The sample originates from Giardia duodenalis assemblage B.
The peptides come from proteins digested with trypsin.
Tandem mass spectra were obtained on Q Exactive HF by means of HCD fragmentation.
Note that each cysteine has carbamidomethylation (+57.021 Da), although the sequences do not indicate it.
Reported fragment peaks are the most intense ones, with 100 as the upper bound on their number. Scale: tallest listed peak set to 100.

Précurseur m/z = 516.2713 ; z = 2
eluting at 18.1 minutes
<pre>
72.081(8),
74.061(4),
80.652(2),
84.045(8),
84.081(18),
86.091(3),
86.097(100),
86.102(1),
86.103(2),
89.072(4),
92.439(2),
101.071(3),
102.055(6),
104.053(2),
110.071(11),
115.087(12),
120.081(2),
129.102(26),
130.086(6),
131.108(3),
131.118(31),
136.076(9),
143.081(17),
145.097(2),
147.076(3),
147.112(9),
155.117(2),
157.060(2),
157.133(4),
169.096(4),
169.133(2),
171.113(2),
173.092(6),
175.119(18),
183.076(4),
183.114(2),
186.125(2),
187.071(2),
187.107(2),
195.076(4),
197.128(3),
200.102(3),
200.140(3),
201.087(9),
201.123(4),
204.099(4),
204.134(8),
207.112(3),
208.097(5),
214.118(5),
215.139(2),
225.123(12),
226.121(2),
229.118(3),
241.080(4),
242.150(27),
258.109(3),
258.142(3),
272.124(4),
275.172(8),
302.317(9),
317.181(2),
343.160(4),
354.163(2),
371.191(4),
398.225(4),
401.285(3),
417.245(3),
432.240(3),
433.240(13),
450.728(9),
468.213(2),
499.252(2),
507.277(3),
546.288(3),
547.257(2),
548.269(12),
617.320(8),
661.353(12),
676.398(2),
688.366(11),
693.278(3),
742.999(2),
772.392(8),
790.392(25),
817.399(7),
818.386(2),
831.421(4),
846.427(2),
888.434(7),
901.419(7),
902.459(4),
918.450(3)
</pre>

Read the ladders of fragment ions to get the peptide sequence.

The neutral mass calculated from the precursor m/z 516.2713 and charge 2+ is 1030.528 Da.

We read the y series from the C-terminus, starting from water plus a proton (19.018):
y1 147.112: +128.094 = K
y2 204.134: +57.022 = G
y3 275.172: +71.038 = A
y5 433.240: +158.068 = a gap that may be A + S, or G + T (this step gives no order)
y6 548.269: +115.029 = D
y7 661.353: +113.084 = L/I
y8 790.392: +129.039 = E
y9 918.450: +128.058 = Q
Remainder from the last y ion to MH+: 113.09 = L/I

For the b series, read from the N-terminus and start from a proton (1.007):
b2 242.150: +241.143 = a gap that may be L/I + Q (this step gives no order)
b3 371.191: +129.041 = E

Combined: LQELD[158.068]AGK. These steps give only the mass of each gap. Leu and Ile weigh the same, so both are written L.

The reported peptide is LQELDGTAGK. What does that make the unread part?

GT accounts for the 158.068 gap (calc. 158.069).
The peptide's calculated mass is 1030.529 Da.

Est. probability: 99%
Fragment matches:
74.061	immonium T
84.045	immonium E-H2O
84.081	immonium K-NH3
86.097	immonium L/I
101.071	immonium Q
102.055	immonium E
129.102	y(1)-H2O
130.086	y(1)-NH3
145.097	internal-TA-CO
147.112	y(1)
173.092	internal-TA
186.125	y(2)-H2O
187.107	y(2)-NH3
201.123	internal-LD-CO
204.134	y(2)
225.123	b(2)-NH3
229.118	internal-LD
242.150	b(2)
258.109	internal-QE
258.142	y(3)-NH3
275.172	y(3)
354.163	b(3)-NH3
371.191	b(3)
433.240	y(5)
450.728	y(9)-H2O^2
548.269	y(6)
661.353	y(7)
790.392	y(8)
901.419	y(9)-NH3
918.450	y(9)